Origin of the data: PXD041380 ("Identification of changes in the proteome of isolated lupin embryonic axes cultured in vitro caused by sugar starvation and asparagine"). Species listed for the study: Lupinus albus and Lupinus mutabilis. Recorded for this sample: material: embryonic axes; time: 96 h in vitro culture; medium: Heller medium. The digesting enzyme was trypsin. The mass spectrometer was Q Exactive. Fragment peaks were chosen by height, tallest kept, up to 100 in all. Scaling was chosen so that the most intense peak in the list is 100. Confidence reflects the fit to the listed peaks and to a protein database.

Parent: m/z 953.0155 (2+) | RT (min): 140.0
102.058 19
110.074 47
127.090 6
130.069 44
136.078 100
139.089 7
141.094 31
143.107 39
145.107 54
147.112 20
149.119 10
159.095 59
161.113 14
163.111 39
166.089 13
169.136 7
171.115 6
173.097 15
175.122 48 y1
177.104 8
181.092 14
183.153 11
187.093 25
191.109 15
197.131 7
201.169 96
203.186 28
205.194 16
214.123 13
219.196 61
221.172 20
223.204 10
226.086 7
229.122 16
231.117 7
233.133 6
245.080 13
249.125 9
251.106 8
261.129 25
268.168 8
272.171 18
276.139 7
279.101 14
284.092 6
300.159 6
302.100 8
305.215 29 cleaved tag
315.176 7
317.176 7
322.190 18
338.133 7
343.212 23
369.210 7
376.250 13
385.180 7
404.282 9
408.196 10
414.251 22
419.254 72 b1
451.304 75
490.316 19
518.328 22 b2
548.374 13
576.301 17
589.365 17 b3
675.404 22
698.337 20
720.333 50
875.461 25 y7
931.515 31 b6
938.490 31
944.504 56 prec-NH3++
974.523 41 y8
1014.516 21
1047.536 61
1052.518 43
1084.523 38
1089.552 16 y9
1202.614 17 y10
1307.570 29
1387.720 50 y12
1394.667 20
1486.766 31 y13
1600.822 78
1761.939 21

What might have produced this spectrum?
[iTRAQ8plex]-NVANLDVELTVEER (99%)

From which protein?
Putative 14-3-3 protein (Lalb_Chr01g0005981, A0A6A4R5N4, Lupinus albus), residues 29 to 42 (not unique: other genes encoding it, 1).

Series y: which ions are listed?
y1, y7, y8, y9, y10, y12 and y13.

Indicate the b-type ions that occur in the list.
b1, b2, b3 and b6.

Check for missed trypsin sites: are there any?
There are none.